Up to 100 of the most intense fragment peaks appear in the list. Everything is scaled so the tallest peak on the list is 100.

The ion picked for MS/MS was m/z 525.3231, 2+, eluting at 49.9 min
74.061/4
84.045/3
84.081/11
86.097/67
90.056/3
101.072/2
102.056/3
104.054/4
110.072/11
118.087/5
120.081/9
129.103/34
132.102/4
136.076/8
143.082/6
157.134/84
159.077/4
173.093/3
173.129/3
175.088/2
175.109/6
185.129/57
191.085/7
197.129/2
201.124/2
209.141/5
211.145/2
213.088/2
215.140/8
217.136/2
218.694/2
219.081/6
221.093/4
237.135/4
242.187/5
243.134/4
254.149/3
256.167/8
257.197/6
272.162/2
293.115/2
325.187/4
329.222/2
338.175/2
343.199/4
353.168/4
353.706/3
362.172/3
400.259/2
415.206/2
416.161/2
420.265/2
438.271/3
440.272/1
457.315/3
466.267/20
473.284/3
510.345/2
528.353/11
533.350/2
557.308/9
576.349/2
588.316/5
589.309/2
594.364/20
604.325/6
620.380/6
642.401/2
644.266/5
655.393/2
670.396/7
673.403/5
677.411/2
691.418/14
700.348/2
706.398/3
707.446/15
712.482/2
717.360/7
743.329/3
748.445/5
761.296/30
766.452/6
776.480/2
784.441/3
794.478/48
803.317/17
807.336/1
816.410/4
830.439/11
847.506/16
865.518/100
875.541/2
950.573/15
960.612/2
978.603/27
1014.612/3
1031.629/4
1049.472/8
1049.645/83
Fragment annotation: 118.09 y1; 175.11 y2; 338.18 y3; 466.27 y4; 594.36 y5; 707.45 y6; 794.48 y7; 865.52 y8; 978.60 y9; 185.13 b2; 256.17 b3; 343.20 b4; 712.48 b7; 875.54 b8; 438.27 b8++; 847.51 y8-H2O; 325.19 b4-H2O; 157.13 a2; 1049.65 precursor; 159.08 internal AS; 173.13 internal SL-CO; 201.12 internal SL; 221.09 internal YG; 242.19 internal LK; 254.15 internal LAS-H2O; 257.20 internal KK; 272.16 internal LAS; 329.22 internal SLK; 400.26 internal ASLK; 420.27 internal KKY; 457.32 internal SLKK; 533.35 internal LKKY; 84.08 imm K-NH3; 86.10 imm L/I; 136.08 imm Y
Call: ALASLKKYGV
P(correct): 99%
Molecular formula: C49H84N12O13
Calculated mass: 1048.6281 Da
Intensity explained: 64%
Bonds covered: 9 of 9
From protein: Serine palmitoyltransferase 1 (SPTLC1, O15269)
Protein positions: 121-130

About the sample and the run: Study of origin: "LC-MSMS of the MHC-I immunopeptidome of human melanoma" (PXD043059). The sample under study is from Homo sapiens. Sample conditions: extract: MHC class I immunoprecipitated peptides. Enzyme: none (no digestion step). The spectra were recorded on orbitrap.